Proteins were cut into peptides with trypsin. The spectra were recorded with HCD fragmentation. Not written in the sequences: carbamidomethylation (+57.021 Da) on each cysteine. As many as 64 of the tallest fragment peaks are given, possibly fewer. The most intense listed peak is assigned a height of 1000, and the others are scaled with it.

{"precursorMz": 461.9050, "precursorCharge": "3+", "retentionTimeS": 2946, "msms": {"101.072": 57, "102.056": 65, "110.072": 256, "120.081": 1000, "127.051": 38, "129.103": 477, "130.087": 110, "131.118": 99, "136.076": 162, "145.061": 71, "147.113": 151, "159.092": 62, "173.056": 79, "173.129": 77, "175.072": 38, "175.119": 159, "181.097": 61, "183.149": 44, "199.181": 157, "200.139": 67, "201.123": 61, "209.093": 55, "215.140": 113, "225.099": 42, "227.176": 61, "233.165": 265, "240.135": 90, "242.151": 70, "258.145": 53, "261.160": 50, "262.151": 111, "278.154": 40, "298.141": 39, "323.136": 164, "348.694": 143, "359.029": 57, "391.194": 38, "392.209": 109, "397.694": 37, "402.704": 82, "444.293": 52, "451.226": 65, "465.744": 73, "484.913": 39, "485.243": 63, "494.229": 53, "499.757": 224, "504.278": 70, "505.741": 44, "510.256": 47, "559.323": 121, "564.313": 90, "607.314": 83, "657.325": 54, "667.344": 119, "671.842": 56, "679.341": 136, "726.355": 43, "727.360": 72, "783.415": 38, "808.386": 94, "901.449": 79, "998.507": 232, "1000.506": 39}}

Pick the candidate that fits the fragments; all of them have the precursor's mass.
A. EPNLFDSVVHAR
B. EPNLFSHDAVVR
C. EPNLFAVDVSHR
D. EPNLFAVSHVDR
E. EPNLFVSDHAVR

Answer: B
How many b and y ions match? 4 for A, 7 for B, 4 for C, 4 for D and 4 for E.

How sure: confident, 99%
Peaks accounted for: 120.081 -> F immonium | 110.072 -> H immonium | 323.136 -> b3-H2O | 175.119 -> y1 | 348.694 -> y6²⁺ | 559.323 -> y5 | 392.209 -> y7²⁺ | 465.744 -> y8²⁺ | 102.056 -> a1 | 209.093 -> b2-H2O | 444.293 -> y4 | 783.415 -> y7
Looks chimeric with: FIIQSEKPPHYLESR (4+, m/z 461.75): 261.160 -> b2 | 262.151 -> y2 | 391.194 -> y3 | 504.278 -> y4 | 667.344 -> y5 | 901.449 -> y7 | 998.507 -> y8